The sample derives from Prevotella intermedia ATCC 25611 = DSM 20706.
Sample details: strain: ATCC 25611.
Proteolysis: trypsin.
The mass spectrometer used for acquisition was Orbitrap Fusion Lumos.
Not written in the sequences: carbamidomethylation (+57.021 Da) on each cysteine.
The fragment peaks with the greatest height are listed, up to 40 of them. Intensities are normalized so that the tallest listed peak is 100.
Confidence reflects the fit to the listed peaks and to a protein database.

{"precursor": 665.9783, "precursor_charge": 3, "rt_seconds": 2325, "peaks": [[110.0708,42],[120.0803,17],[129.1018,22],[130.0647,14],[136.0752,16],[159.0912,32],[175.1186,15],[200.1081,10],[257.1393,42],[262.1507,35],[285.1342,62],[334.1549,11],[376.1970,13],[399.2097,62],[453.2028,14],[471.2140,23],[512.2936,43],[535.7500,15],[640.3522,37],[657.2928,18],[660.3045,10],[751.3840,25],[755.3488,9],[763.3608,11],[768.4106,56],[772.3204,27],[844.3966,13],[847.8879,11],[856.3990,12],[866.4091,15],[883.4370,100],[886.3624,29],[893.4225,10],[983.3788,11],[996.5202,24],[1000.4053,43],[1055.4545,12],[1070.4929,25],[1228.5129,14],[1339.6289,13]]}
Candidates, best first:
1) HFWWDNNLDQQIHSR	99%
Molecular formula: C90H122N28O25
Monoisotopic mass: 1994.9136 Da
Precursor mass error: -0.3 ppm
Explained intensity: 87%
Backbone bonds with an ion: 13 of 14
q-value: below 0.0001
Neutral mass: 1994.913 Da
Residues the ladder does not order: H1-F2
Marked peaks:
175.1186  y(1)
262.1507  y(2)
399.2097  y(3)
200.1081  y(3)(2+)
512.2936  y(4)
640.3522  y(5)
768.4106  y(6)
883.4370  y(7)
996.5202  y(8)
1339.6289  y(11)
763.3608  y(12)(2+)
856.3990  y(13)(2+)
285.1342  b(2)
471.2140  b(3)
657.2928  b(4)
772.3204  b(5)
886.3624  b(6)
1000.4053  b(7)
1228.5129  b(9)
751.3840  y(6)-NH3
376.1970  y(6)-NH3(2+)
866.4091  y(7)-NH3
847.8879  y(13)-NH3(2+)
453.2028  b(3)-H2O
983.3788  b(7)-NH3
257.1393  a(2)
660.3045  parent-NH3(3+)
334.1549  int(FW)
110.0708  imm. H
120.0803  imm. F
159.0912  imm. W